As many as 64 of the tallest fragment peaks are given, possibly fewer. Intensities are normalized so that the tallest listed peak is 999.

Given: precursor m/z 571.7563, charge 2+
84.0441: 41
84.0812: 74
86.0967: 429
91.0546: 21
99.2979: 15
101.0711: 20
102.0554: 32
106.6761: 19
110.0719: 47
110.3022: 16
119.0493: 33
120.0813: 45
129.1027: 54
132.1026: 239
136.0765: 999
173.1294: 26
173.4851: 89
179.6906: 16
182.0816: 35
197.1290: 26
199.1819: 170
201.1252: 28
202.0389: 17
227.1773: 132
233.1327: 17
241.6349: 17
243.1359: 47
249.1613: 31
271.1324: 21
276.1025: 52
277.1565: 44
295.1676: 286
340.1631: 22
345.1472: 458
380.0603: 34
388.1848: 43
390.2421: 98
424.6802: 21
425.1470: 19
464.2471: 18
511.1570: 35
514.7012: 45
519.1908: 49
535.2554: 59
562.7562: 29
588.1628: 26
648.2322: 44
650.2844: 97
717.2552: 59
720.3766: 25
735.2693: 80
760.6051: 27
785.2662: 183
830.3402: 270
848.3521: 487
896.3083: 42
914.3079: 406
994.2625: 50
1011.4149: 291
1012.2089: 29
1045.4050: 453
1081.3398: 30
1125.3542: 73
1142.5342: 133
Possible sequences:
  M[Oxidation]QQDESIYL	0.99
PTMs: oxidation on M1
Elemental formula: C48H75N11O19S
Theoretical neutral mass: 1141.4961 Da
Precursor mass error: +1.7 ppm
Explained intensity: 53%
Bond coverage: 6 of 8
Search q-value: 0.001
Protein: Aryl hydrocarbon receptor (AHR, P35869)
Organism: Homo sapiens
Measured neutral mass: 1141.498 Da
Peak identities: immonium E-H2O = 84.0441; immonium L/I = 86.0967; immonium Q = 101.0711; immonium E = 102.0554; y1 = 132.1026; immonium Y = 136.0765; SI-CO internal = 173.1294; SI internal = 201.1252; b2 = 276.1025; y2-H2O = 277.1565; y2 = 295.1676; b3-CH4SO = 340.1631; y3-H2O = 390.2421; b4 = 519.1908; precursor-H2O²⁺ = 562.7562; b5 = 648.2322; b6-H2O = 717.2552; b6 = 735.2693; b7-H2O = 830.3402; b7 = 848.3521; b8 = 1011.4149

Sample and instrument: The specimen is from Homo sapiens. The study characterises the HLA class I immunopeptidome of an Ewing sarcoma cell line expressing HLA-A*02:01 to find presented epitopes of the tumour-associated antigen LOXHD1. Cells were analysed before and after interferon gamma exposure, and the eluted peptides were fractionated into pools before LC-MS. Sample conditions: run type: fraction series; strain: SK-N-MC expressing HLA-A*02:01; material: cells; health: Ewing sarcoma; treatment: untreated; extract: HLA class I peptides (bb7.2 immunoprecipitation); fraction: 10. No digest: the peptides were measured without adding a protease. Instrument: Orbitrap Fusion.